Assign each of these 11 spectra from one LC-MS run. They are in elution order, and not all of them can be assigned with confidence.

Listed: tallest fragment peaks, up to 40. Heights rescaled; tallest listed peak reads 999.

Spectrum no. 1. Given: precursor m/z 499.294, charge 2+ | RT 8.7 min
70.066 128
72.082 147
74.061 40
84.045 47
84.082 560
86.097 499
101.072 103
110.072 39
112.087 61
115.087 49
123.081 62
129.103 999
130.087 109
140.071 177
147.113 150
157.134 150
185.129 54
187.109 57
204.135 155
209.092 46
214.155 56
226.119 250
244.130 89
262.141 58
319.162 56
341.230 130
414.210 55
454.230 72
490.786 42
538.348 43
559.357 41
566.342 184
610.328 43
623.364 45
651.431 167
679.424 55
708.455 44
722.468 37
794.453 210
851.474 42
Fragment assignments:
immonium P	70.066
immonium Q-NH3	84.045
immonium K-NH3	84.082
immonium L/I	86.097
immonium Q	101.072
immonium R-NH3	112.087
y1-H2O	129.103
y1-NH3	130.087
y1	147.113
a2	157.134
b2	185.129
y2	319.162
b3	341.230
a5	538.348
b5	566.342
a6	651.431
b6	679.424
b7	851.474
Rank 1: ALRPQID(+57.02)K
ID confidence: favoured, 70%

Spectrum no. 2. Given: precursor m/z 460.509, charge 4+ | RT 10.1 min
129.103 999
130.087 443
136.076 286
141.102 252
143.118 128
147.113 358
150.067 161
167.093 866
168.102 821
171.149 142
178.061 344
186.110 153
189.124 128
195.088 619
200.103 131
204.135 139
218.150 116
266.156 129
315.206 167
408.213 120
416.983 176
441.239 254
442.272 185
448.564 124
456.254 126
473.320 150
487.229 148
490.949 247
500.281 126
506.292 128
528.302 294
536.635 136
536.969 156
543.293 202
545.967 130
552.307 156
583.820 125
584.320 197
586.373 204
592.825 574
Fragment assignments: nothing assigned
Rank 1: no reliable match

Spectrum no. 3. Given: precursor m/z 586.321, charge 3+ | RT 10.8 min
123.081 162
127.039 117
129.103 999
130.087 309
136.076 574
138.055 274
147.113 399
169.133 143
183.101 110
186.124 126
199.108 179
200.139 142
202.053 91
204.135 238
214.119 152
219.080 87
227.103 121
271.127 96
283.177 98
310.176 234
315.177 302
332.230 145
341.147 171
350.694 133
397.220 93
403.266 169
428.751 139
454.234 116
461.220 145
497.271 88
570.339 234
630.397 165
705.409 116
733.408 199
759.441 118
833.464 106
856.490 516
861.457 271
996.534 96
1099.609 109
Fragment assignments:
y1-H2O	129.103
y1-NH3	130.087
y1	147.113
y2-H2O	186.124
y2	204.135
b2	219.080
b5-NH3 2+	271.127
b3-CH4SO	283.177
y3	332.230
internal-PEN	341.147
b4-CH4SO	397.220
y4	403.266
y8 2+	428.751
b4	461.220
y6	630.397
y7	759.441
y8	856.490
y11	1099.609
Rank 1: AM(+15.99)KNPVAATPENIAKGK as its M+1 isotope
ID confidence: secure, 99%
Chemical formula: C75H130N22O24S
Protein: Putative Monoheme cytochrome c (NITMOv2_3685, A0A0K2GHH6)

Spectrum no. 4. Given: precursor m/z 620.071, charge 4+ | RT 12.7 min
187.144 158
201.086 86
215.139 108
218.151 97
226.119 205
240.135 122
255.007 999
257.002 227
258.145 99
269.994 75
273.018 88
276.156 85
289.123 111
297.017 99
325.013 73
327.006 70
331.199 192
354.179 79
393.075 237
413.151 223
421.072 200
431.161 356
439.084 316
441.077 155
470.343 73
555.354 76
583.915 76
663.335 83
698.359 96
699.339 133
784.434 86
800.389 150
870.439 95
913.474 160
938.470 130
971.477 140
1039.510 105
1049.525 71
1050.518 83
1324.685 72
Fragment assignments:
a2	187.144
b2	215.139
y2-H2O	258.145
y2	276.156
y12 2+	698.359
b7	784.434
y7	870.439
b8	913.474
y8	971.477
y11	1324.685
Rank 1: LTLNRGEEPAAPQQTVHRSDEK as its M+1 isotope
ID confidence: probable, 90%
Chemical formula: C103H170N34O37
Protein: Protein translocase subunit SecA (secA, A0A0K2G7Q5)

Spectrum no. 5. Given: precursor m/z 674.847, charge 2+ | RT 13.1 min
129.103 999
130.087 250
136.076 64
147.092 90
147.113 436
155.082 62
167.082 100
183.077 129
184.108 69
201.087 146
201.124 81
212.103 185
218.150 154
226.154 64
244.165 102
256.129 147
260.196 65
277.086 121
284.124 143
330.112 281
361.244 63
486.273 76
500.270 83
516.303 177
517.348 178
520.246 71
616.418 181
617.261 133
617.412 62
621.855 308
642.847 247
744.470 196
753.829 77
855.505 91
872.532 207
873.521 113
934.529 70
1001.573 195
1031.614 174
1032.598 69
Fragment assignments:
y1-H2O	129.103
y1-NH3	130.087
y1	147.113
b2-H2O	183.077
b2	201.087
y2	260.196
b3-CH4SO	284.124
b3-H2O	330.112
y3	361.244
y4	517.348
y5	616.418
parent-CH4SO 2+	642.847
y6	744.470
y7-NH3	855.505
y7	872.532
y8	1001.573
Rank 1: (+27.99)-TAM(+15.99)EQQVRTLK
ID confidence: probable, 85%
Chemical formula: C55H97N17O20S
Protein: Uncharacterized protein (NITMOv2_0954, A0A0K2G8V4)

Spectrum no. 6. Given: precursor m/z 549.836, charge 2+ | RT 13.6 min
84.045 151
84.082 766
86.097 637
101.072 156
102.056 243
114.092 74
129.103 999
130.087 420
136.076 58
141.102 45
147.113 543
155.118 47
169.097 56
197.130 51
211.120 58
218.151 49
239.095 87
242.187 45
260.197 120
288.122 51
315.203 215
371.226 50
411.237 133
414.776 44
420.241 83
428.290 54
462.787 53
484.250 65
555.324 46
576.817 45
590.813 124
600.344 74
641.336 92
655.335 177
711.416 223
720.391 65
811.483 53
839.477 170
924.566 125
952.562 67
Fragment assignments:
immonium E-H2O	84.045
immonium K-NH3	84.082
immonium L/I	86.097
immonium Q	101.072
immonium E	102.056
a1	114.092
y1-H2O	129.103
y1-NH3	130.087
y1	147.113
y2-H2O	242.187
y2	260.197
y3-NH3	371.226
b7-H2O 2+	411.237
y7 2+	414.776
b7 2+	420.241
b4	484.250
b6	711.416
a7	811.483
b7	839.477
a8	924.566
b8	952.562
Rank 1: (+27.99)-IEGRVKQIK
ID confidence: probable, 90%
Chemical formula: C48H87N15O14
Protein: Chaperonin GroEL (groEL, A0A0K2G9S5)

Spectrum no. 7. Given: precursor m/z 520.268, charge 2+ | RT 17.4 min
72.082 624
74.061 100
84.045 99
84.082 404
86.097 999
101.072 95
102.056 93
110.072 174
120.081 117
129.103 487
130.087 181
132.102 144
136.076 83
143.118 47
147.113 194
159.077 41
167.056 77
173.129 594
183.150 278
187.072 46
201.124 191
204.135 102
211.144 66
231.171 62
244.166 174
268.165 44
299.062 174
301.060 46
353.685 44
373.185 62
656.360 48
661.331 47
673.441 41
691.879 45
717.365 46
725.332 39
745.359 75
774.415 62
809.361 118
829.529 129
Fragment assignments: nothing assigned
Rank 1: unknown

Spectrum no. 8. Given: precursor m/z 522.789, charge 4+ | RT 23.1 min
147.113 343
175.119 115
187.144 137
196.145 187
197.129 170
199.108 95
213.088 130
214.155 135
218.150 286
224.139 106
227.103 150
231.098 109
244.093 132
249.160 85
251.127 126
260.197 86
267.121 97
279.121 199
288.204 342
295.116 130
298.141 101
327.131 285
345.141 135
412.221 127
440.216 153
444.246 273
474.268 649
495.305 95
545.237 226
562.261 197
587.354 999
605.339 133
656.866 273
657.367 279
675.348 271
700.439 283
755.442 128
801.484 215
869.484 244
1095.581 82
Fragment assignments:
y1	147.113
y2	218.150
b2-NH3	227.103
internal-PEA	298.141
internal-VNPE	440.216
y4	444.246
b5-NH3	545.237
b5	562.261
y12 2+	656.866
y12 2+ isotope	657.367
b6	675.348
Rank 1: KDGFNLVTERVVAVNPEAK as its M+2 isotope
ID confidence: probable, 90%
Chemical formula: C92H152N26O29
Protein: HEAT repeat domain-containing protein (NITMOv2_4495, A0A0K2GJ17)

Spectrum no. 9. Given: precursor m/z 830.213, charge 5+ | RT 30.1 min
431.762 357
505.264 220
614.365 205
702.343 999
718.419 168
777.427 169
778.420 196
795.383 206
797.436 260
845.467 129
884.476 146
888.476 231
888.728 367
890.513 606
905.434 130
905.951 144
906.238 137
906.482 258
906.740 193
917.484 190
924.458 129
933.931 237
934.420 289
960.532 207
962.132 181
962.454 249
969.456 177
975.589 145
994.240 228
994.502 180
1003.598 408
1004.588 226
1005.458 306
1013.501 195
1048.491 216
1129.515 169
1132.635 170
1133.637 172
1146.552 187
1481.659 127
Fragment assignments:
y5	505.264
b6	614.365
y13 2+	702.343
b7	777.427
y15 2+	795.383
b8	890.513
y17 2+	905.434
y18 2+	933.931
y28 3+	962.132
y19 2+	969.456
b9	1003.598
y11-NH3	1129.515
b10	1132.635
b10 isotope	1133.637
Rank 1: ATSVVRYLIEEGGIDRTM(+15.99)ISAGGYADTRPVESNDTEAGK as its M+2 isotope
ID confidence: probable, 90%
Chemical formula: C174H282N50O65S
Protein: OmpA-like domain-containing protein (NITMOv2_2507, A0A0K2GD97)

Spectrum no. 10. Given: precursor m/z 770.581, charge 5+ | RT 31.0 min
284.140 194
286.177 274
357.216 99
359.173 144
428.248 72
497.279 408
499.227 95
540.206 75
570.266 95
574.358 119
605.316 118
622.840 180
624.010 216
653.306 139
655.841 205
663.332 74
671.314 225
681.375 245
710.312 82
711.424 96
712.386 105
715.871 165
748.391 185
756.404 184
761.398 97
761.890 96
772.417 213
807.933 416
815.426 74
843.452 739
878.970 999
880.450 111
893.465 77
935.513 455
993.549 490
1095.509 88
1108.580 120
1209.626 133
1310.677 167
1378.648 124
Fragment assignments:
internal-WTA	359.173
internal-GKEI	428.248
y9 2+	497.279
b5-H2O	499.227
b6-H2O	570.266
y5	574.358
y11 2+	605.316
y12 2+	655.841
b7-H2O	671.314
y6	711.424
y13 2+	712.386
y9	993.549
y10	1108.580
y11	1209.626
y12	1310.677
Rank 1: AGTWTATPWSGAGLAVHTGEDPFNITTDPNAHGKEIK as its M+1 isotope
ID confidence: outside chance, 35%
Also possible: AGTWTATPWSGAGLAVHTGEDPFN(+0.98)ITTDPNAHGKEIK, outside chance, 10%; AGTWTATPWSGAGIAVHTGEDPFN(+0.98)ITTDPNAHGKEIK, outside chance, 10%

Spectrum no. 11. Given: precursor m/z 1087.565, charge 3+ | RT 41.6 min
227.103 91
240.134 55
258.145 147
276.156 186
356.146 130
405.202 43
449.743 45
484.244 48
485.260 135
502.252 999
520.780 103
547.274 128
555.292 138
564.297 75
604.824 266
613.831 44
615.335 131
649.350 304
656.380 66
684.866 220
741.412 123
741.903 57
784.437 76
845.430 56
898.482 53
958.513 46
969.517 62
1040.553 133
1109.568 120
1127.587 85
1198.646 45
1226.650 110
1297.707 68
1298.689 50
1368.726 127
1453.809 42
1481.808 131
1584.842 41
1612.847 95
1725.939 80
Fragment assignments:
internal-PE	227.103
y2-H2O	258.145
y2	276.156
internal-PEE	356.146
y3	405.202
b8 2+	449.743
y4-H2O	484.244
b9 2+	485.260
y4	502.252
b10 2+	520.780
b11-H2O 2+	555.292
b11 2+	564.297
b12-H2O 2+	604.824
b12 2+	613.831
y5	615.335
b13 2+	649.350
b6	656.380
b14 2+	684.866
b15 2+	741.412
b7	784.437
y7	845.430
b8	898.482
y8	958.513
b9	969.517
b10	1040.553
b11-H2O	1109.568
b11	1127.587
b12	1226.650
b13	1297.707
b14	1368.726
a15	1453.809
b15	1481.808
y14-CH4SO	1584.842
b16	1612.847
b17	1725.939
Rank 1: (+27.99)-VSRTALQNAASVAALMLTTEVM(+15.99)ITEIPEEK
ID confidence: probable, 85%
Chemical formula: C139H238N36O49S2
Protein: Chaperonin GroEL (groEL, A0A0K2G9S5)

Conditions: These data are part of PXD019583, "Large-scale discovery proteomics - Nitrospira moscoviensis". Sampled organism(s): Nitrospira moscoviensis. The sample: strain: M-1; genome: NZ_CP011801.1; material: cells; medium: NOB mineral salts medium with nitrite; setting: membrane bioreactor, steady state; extract: membrane protein fraction (DDM solubilised). The proteins had been digested by trypsin. The instrument used was Q Exactive.